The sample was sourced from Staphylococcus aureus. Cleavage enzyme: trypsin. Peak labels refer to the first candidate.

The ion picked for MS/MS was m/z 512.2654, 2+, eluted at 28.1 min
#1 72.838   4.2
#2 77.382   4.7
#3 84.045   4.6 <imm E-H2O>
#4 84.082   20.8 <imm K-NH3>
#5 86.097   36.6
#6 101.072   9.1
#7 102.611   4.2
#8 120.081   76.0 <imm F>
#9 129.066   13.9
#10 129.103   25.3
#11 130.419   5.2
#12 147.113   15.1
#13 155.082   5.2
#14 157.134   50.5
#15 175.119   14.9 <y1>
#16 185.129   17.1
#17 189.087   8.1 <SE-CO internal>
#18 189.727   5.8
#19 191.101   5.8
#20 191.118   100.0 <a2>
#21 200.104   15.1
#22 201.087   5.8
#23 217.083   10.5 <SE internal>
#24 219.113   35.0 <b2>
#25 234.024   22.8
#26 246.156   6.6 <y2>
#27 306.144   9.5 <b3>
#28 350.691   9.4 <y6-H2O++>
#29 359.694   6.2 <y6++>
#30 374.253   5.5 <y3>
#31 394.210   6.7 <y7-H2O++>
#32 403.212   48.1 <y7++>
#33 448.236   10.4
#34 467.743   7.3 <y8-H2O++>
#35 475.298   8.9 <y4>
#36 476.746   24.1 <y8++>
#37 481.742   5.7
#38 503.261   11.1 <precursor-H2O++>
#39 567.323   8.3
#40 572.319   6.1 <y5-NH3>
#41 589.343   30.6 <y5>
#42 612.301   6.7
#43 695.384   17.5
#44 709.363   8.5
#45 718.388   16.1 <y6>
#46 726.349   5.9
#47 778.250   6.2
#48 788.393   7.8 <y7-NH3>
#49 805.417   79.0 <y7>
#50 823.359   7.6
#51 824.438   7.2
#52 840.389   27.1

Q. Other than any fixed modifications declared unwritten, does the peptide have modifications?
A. No reportable modification.

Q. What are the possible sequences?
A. AFSENTKAR - very strong, 99%

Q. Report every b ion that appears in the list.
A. b2 and b3.

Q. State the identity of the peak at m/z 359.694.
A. Identity of m/z 359.694: y6++ - the last 6 residues (ENTKAR), charge 2+.